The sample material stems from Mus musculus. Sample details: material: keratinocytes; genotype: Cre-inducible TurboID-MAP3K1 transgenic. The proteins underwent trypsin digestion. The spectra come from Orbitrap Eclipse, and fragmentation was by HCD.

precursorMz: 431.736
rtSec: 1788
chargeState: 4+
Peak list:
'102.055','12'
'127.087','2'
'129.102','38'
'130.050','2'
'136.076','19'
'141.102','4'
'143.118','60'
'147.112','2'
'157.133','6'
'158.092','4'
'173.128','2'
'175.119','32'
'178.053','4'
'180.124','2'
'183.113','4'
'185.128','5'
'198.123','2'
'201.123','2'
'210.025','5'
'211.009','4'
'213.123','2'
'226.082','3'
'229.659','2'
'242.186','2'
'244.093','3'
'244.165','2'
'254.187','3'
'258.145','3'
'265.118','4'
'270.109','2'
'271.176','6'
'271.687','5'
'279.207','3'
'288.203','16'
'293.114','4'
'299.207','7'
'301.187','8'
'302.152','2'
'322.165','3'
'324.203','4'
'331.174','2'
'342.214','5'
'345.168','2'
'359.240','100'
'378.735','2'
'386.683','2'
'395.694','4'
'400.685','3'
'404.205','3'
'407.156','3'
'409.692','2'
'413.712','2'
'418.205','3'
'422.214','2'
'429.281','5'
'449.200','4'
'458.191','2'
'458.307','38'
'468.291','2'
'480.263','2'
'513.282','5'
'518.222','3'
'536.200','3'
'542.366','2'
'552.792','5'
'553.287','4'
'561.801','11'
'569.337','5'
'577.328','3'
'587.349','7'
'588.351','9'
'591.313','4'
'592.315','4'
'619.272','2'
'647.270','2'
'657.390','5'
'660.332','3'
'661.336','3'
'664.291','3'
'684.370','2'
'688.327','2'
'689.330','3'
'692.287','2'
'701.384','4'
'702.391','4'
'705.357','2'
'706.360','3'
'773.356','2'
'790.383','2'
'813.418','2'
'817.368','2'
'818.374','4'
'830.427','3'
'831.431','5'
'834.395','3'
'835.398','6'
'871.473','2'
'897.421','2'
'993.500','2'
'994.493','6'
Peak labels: y1 (147.112); y2 (244.165); y3 (301.187); y4 (429.281); y5 (542.366); y5++ (271.687); y6 (657.390); y7++ (378.735); y8 (871.473); y10++ (513.282); y11++ (577.328); y14+++ (480.263); b4 (458.191); a1 (129.102); a2 (258.145); immonium E (102.055)
Top candidate: (+57.02)-VEGDLKGPDVDIKGPK - very low, 30%; VE(+57.02)GDLKGPDVDIKGPK - very low, 5%; something unlisted - medium, 65%
Measured neutral mass: 1722.915 Da